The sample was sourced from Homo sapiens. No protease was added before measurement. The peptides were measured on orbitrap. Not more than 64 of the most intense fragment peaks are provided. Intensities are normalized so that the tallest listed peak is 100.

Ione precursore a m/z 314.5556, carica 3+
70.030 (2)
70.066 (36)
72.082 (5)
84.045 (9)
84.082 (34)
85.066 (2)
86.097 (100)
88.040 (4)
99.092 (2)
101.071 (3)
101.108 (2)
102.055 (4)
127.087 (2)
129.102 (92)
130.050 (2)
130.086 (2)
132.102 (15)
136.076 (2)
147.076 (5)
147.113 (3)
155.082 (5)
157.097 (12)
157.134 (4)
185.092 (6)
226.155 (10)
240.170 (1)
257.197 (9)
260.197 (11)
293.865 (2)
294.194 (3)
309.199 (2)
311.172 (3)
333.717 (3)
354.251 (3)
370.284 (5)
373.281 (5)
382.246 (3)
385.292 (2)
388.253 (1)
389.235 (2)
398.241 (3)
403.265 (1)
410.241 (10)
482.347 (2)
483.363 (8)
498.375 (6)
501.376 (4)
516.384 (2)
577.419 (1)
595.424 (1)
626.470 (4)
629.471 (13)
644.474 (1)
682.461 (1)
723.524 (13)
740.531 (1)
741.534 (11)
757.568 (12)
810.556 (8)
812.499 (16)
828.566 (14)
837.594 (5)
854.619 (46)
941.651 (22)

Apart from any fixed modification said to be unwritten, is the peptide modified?
No, there is none to report.

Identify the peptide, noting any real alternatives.
SPKKKIKL, 99%

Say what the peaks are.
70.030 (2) unknown
70.066 (36) Imm-P
72.082 (5) unknown
84.045 (9) unknown
84.082 (34) Imm-K-NH3
85.066 (2) unknown
86.097 (100) Imm-L/I
88.040 (4) unknown
99.092 (2) unknown
101.071 (3) unknown
101.108 (2) Imm-K
102.055 (4) unknown
127.087 (2) unknown
129.102 (92) unknown
130.050 (2) unknown
130.086 (2) unknown
132.102 (15) y1
136.076 (2) unknown
147.076 (5) unknown
147.113 (3) unknown
155.082 (5) unknown
157.097 (12) b3++
157.134 (4) unknown
185.092 (6) b2
226.155 (10) internal-PK
240.170 (1) unknown
257.197 (9) internal-KK
260.197 (11) y2
293.865 (2) unknown
294.194 (3) unknown
309.199 (2) unknown
311.172 (3) unknown
333.717 (3) unknown
354.251 (3) internal-PKK
370.284 (5) internal-KKI
373.281 (5) y3
382.246 (3) unknown
385.292 (2) internal-KKK
388.253 (1) unknown
389.235 (2) unknown
398.241 (3) unknown
403.265 (1) unknown
410.241 (10) unknown
482.347 (2) internal-PKKK
483.363 (8) y4-H2O
498.375 (6) internal-KKKI
501.376 (4) y4
516.384 (2) unknown
577.419 (1) unknown
595.424 (1) unknown
626.470 (4) unknown
629.471 (13) y5
644.474 (1) unknown
682.461 (1) b6
723.524 (13) internal-PKKKIK
740.531 (1) unknown
741.534 (11) unknown
757.568 (12) y6
810.556 (8) b7
812.499 (16) unknown
828.566 (14) unknown
837.594 (5) y7-NH3
854.619 (46) y7
941.651 (22) p

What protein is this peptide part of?
ATP-dependent RNA helicase DDX24 (DDX24, Q9GZR7), residues 94 to 101.

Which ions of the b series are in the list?
b2, b3, b6 and b7.

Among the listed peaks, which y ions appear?
y1, y2, y3, y4, y5, y6 and y7.

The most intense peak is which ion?
The ion Imm-L/I accounts for m/z 86.097: the immonium ion of leucine or isoleucine.